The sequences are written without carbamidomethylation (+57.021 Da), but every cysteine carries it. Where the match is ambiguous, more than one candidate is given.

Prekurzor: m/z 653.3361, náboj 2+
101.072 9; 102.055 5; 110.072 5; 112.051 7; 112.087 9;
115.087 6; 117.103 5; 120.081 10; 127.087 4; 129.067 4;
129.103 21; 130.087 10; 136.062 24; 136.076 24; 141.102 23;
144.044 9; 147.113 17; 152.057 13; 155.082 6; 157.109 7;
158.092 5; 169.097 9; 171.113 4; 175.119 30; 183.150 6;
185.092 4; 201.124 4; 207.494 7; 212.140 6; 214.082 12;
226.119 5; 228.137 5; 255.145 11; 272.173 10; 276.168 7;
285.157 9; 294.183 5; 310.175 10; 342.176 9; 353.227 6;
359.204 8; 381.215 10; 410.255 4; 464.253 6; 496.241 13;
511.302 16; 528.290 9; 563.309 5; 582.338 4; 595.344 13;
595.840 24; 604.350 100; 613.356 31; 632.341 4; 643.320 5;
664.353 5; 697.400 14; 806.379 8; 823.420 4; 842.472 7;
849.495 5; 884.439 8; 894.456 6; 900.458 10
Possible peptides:
1) RLT[+79.9663]ISTGPGAPR: 45%
2) RLTIS[+79.9663]TGPGAPR: 25%
3) RLTIST[+79.9663]GPGAPR: 15%
4) anything else: 15%
The doubt is over which residue is modified.
Protein: Uncharacterized protein (NCU06509, U9W4K9) | Position in protein: 74-85 | Species: Neurospora crassa | Neutral mass: 1304.658 Da
Marked peaks (first sequence):
101.072 9 n/a; 102.055 5 n/a; 110.072 5 n/a; 112.051 7 n/a; 112.087 9 imm R-NH3;
115.087 6 n/a; 117.103 5 n/a; 120.081 10 n/a; 127.087 4 n/a; 129.067 4 n/a;
129.103 21 n/a; 130.087 10 n/a; 136.062 24 n/a; 136.076 24 n/a; 141.102 23 n/a;
144.044 9 n/a; 147.113 17 n/a; 152.057 13 n/a; 155.082 6 n/a; 157.109 7 y1-H2O;
158.092 5 y1-NH3; 169.097 9 n/a; 171.113 4 n/a; 175.119 30 y1; 183.150 6 n/a;
185.092 4 n/a; 201.124 4 n/a; 207.494 7 n/a; 212.140 6 n/a; 214.082 12 n/a;
226.119 5 PGA internal; 228.137 5 n/a; 255.145 11 y2-NH3; 272.173 10 y2; 276.168 7 n/a;
285.157 9 n/a; 294.183 5 n/a; 310.175 10 n/a; 342.176 9 n/a; 353.227 6 b3-H3PO4;
359.204 8 n/a; 381.215 10 n/a; 410.255 4 n/a; 464.253 6 n/a; 496.241 13 n/a;
511.302 16 n/a; 528.290 9 n/a; 563.309 5 n/a; 582.338 4 n/a; 595.344 13 n/a;
595.840 24 n/a; 604.350 100 prec-H3PO4^2; 613.356 31 n/a; 632.341 4 n/a; 643.320 5 n/a;
664.353 5 n/a; 697.400 14 n/a; 806.379 8 n/a; 823.420 4 n/a; 842.472 7 n/a;
849.495 5 n/a; 884.439 8 n/a; 894.456 6 n/a; 900.458 10 n/a

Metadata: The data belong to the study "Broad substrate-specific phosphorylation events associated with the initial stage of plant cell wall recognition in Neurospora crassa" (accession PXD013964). The analysed material came from Neurospora crassa. Conditions of this sample: strain: FGSC 2489; genotype: wild type; medium: Vogel's salts, pre-grown on 2% sucrose; treatment: cellobiose; dose: 0.5%; time: 2 minute; extract: IMAC phosphopeptide enrichment. Protein digestion was performed with trypsin. Source instrument: Q Exactive.